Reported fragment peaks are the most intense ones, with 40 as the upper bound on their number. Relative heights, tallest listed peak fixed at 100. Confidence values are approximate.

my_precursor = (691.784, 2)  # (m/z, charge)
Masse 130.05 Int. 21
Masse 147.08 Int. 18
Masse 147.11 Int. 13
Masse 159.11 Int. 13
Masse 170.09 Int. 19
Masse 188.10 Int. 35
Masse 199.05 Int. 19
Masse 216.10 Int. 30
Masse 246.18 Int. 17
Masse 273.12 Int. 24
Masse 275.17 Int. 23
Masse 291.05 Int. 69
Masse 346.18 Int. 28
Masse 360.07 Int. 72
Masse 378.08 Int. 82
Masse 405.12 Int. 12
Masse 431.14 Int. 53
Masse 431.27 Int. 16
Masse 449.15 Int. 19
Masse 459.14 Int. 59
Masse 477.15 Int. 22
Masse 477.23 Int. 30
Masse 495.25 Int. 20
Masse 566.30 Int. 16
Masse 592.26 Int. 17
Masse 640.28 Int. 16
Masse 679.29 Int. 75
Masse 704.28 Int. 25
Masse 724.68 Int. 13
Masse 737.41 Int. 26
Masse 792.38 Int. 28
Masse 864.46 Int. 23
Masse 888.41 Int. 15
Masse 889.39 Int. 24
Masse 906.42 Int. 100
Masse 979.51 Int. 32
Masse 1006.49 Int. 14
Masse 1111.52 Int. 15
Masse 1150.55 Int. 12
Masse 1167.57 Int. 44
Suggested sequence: C(+39.99)M(+15.99)SVNLSDSDKQ
Reliability: fair, 75%
Not ruled out: -
Peak assignments: 130.05 = y1-NH3, 147.08 = y1, 275.17 = y2, 291.05 = b2, 360.07 = b3-H2O, 378.08 = b3, 405.12 = internal SDSD, 449.15 = a4, 459.14 = b4-H2O, 477.15 = b4, 477.23 = y4, 592.26 = y5, 640.28 = b6-CH4SO, 679.29 = y6, 704.28 = b6, 792.38 = y7, 888.41 = y8-H2O, 889.39 = y8-NH3, 906.42 = y8

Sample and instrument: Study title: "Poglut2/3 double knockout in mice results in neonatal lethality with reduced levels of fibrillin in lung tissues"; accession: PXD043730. Biological source: Mus musculus. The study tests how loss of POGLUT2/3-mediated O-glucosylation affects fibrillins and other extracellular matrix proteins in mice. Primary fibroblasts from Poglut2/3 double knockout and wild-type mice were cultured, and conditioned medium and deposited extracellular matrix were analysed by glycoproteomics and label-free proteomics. Cleaved with trypsin. Acquisition: HCD on Q Exactive.